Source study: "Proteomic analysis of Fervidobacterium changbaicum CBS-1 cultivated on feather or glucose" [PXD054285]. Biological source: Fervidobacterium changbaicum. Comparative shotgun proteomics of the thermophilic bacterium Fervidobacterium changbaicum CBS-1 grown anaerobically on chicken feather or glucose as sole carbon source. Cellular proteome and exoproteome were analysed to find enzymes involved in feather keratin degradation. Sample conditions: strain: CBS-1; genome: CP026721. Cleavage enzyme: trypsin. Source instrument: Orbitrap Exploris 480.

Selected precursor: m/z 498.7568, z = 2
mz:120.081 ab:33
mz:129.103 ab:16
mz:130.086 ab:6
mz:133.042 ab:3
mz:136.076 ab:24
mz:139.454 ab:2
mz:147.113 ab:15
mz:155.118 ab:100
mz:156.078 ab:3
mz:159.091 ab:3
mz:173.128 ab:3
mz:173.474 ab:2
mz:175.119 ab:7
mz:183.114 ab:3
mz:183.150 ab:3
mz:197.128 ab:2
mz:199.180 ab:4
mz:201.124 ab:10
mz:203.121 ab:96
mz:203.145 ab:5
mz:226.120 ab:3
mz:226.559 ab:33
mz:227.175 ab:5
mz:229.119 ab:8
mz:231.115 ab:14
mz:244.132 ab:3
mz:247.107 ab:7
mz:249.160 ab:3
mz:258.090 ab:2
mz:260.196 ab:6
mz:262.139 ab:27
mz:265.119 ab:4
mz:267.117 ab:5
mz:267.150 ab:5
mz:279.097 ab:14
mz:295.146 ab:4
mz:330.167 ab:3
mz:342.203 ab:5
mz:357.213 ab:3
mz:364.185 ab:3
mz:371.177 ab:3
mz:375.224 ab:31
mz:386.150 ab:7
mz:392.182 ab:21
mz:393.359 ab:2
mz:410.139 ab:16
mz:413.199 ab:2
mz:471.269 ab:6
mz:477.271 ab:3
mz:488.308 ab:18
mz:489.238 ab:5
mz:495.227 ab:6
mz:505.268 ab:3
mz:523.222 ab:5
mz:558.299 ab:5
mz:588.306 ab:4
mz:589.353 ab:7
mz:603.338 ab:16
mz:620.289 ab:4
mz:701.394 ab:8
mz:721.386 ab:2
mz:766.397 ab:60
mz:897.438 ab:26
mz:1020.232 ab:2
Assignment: VMYDILDK
Match probability: 0.50
Lower-ranked matches: VMYDLLDK [0.50]
Precursor neutral mass: 995.499 Da
Assigned peaks (first sequence): 129.103 [y1-H2O], 130.086 [y1-NH3], 136.076 [imm Y], 147.113 [y1], 199.180 [int IL-CO], 201.124 [int DI-CO], 203.121 [a2], 227.175 [int IL], 229.119 [int DI], 231.115 [b2], 244.132 [y2-H2O], 262.139 [y2], 279.097 [int YD], 342.203 [int DIL], 357.213 [y3-H2O], 375.224 [y3], 392.182 [int YDI], 410.139 [int MYD], 488.308 [y4], 505.268 [int YDIL], 523.222 [int MYDI], 603.338 [y5], 766.397 [y6], 897.438 [y7]